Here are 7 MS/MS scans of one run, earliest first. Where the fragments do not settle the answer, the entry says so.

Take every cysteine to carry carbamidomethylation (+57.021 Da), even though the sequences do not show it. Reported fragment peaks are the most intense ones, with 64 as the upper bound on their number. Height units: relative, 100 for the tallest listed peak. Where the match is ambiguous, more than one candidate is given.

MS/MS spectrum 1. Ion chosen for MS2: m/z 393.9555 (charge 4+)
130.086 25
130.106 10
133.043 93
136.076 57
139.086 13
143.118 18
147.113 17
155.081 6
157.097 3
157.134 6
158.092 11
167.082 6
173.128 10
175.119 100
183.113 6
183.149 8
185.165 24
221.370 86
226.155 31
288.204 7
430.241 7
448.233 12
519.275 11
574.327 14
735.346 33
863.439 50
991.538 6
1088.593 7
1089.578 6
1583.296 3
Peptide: AGVCPPKKSAQ[+0.9840]CLR
Confidence in the match: 95%
Elemental formula: C65H113N21O20S2; Order taken from the database: A1-P5, S9-Q11
Assigned peaks:
| m/z | ion |
|---|---|
| 133.04 | immonium C(cam) |
| 158.09 | y1-NH3 |
| 175.12 | y1 |
| 288.20 | y2 |
| 448.23 | y3 |
| 735.35 | y6 |
| 863.44 | y7 |
| 991.54 | y8 |
| 1088.59 | y9 |

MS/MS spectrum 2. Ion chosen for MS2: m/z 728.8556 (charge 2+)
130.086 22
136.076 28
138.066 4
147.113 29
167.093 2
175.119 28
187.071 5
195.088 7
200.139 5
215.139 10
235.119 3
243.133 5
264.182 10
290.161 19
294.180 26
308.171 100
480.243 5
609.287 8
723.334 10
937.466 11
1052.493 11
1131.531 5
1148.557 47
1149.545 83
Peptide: LGHPDTLNQ[+0.9840]GEFK
Confidence in the match: 95%
Runners-up: LGHPDTLN[+0.9840]QGEFK 5%
Localization is not certain.
Elemental formula: C64H97N17O22; Order taken from the database: L1-H3, T6-L7, G10-E11
Assigned peaks, assuming the first:
| m/z | ion |
|---|---|
| 130.09 | y1-NH3 |
| 147.11 | y1 |
| 167.09 | internal GH-CO |
| 187.07 | internal Q[+0.9840]G |
| 195.09 | internal GH |
| 215.14 | internal TL |
| 235.12 | internal HP |
| 290.16 | b3-H2O |
| 294.18 | y2 |
| 308.17 | b3 |
| 480.24 | y4 |
| 609.29 | y5 |
| 723.33 | y6 |
| 937.47 | y8 |
| 1052.49 | y9 |
| 1131.53 | y10-H2O |
| 1149.55 | y10 |

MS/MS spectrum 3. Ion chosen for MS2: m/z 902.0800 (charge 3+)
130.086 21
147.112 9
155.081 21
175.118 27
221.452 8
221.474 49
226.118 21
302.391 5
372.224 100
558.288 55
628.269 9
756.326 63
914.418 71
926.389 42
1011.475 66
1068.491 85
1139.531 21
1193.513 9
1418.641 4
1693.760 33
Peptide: AEILGN[+0.9840]WNM[+15.9949]FVGSQATNYGEDLTR with an M+1 precursor
Confidence in the match: 25%
Runners-up: AEILGNWN[+0.9840]M[+15.9949]FVGSQ[+0.9840]ATNYGEDLTR 10%; AEILGN[+0.9840]WNM[+15.9949]FVGSQ[+0.9840]ATNYGEDLTR 10%; AEILGN[+0.9840]WN[+0.9840]M[+15.9949]FVGSQATNYGEDLTR 5%
Assigned peaks, assuming the first:
| m/z | ion |
|---|---|
| 175.12 | y1 |
| 372.22 | y3-NH3 |
| 1068.49 | y9 |
| 1139.53 | y10 |
| 1193.51 | b10 |
| 1418.64 | b13-H2O |

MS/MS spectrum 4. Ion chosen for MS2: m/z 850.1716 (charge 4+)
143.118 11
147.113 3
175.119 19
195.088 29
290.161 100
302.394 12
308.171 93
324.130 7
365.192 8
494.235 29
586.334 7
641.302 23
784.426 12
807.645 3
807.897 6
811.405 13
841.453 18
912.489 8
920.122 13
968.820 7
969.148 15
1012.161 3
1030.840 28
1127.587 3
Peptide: GLHGEFGLP[+15.9949]GP[+15.9949]AGPRGERGPP[+15.9949]GESGAAGPTGPIGSR
Confidence in the match: 10%
Runners-up: GLHGEFGLP[+15.9949]GPAGP[+15.9949]RGERGPP[+15.9949]GESGAAGPTGPIGSR 10%; GLHGEFGLP[+15.9949]GPAGPRGERGP[+15.9949]P[+15.9949]GESGAAGPTGPIGSR 10%
Localization is not certain.
Assigned peaks, assuming the first:
| m/z | ion |
|---|---|
| 143.12 | a2 |
| 175.12 | y1 |
| 195.09 | internal HG |
| 290.16 | b3-H2O |
| 308.17 | b3 |
| 324.13 | internal HGE |
| 365.19 | b4 |
| 494.24 | b5 |
| 586.33 | y6 |
| 641.30 | b6 |
| 784.43 | y8 |
| 807.65 | y34⁴⁺ |
| 807.90 | y34⁴⁺ iso1 |
| 811.41 | b8 |
| 841.45 | y9 |
| 912.49 | y10 |
| 968.82 | y31³⁺ |
| 969.15 | y31³⁺ iso1 |
| 1030.84 | y33³⁺ |
| 1127.59 | y13 |

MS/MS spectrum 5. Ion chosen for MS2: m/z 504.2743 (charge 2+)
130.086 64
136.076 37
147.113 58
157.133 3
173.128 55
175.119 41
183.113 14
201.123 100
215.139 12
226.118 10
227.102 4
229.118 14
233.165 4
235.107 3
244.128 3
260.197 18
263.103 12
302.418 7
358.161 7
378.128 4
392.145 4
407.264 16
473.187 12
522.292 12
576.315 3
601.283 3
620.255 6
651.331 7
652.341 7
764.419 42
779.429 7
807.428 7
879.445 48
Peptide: KDLQ[+0.9840]N[+0.9840]FLK
Confidence in the match: 99%
Elemental formula: C46H74N10O15; Order taken from the database: none
Assigned peaks:
| m/z | ion |
|---|---|
| 130.09 | y1-NH3 |
| 147.11 | y1 |
| 201.12 | internal DL-CO |
| 226.12 | b2-H2O |
| 227.10 | b2-NH3 |
| 229.12 | internal DL |
| 235.11 | internal N[+0.9840]F-CO |
| 244.13 | b2 |
| 260.20 | y2 |
| 263.10 | internal N[+0.9840]F |
| 358.16 | internal DLQ[+0.9840] |
| 392.15 | internal Q[+0.9840]N[+0.9840]F |
| 407.26 | y3 |
| 473.19 | internal DLQ[+0.9840]N[+0.9840] |
| 522.29 | y4 |
| 601.28 | b5 |
| 651.33 | y5 |
| 764.42 | y6 |
| 879.45 | y7 |

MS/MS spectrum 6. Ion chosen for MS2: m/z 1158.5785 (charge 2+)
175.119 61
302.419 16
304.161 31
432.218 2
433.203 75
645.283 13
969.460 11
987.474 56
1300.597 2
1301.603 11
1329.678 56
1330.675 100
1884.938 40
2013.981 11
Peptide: AVSNEIVRFPTDQLTPDQ[+0.9840]ER
Confidence in the match: 90%
Elemental formula: C99H158N28O36; Order taken from the database: A1-F9, P10-D12, Q13-T15, P16-D17
Assigned peaks:
| m/z | ion |
|---|---|
| 175.12 | y1 |
| 304.16 | y2 |
| 433.20 | y3 |
| 645.28 | y5 |
| 969.46 | y8-H2O |
| 987.47 | y8 |
| 1300.60 | y11 |
| 1329.68 | b12 |

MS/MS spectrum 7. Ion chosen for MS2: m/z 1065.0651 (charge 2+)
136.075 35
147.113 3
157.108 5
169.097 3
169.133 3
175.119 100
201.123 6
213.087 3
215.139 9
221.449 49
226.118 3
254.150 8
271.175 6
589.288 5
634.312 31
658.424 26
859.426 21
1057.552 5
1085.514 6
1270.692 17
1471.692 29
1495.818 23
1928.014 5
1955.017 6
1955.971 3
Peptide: RFCGLPQPETVGQ[+0.9840]LGTVLR
Confidence in the match: 85%
Elemental formula: C93H153N27O28S; Order taken from the database: R1-L5, P6-Q7, P8-E9, T10-Q13, L14-L18
Assigned peaks:
| m/z | ion |
|---|---|
| 157.11 | y1-H2O |
| 175.12 | y1 |
| 201.12 | internal TV |
| 226.12 | internal PQ |
| 271.18 | y2-NH3 |
| 634.31 | b5 |
| 658.42 | y6 |
| 859.43 | b7 |
| 1085.51 | b9 |
| 1270.69 | y12 |
| 1471.69 | b13 |
| 1495.82 | y14 |
| 1955.02 | b18 |
| 1955.97 | y18-NH3 |

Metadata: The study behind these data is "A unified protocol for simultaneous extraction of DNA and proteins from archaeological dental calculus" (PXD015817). Sampled organism(s): Homo sapiens. The study tests a unified protocol that extracts DNA and proteins together from archaeological dental calculus, against standard DNA-only and protein-only (FASP) protocols. Calculus from several individuals of differing age and preservation was extracted with both protein protocols at two starting weights (2 mg and 10 mg) and analysed by LC-MS/MS. Sample details: material: archaeological dental calculus. The peptides come from proteins digested with trypsin. MS/MS acquired on Q Exactive.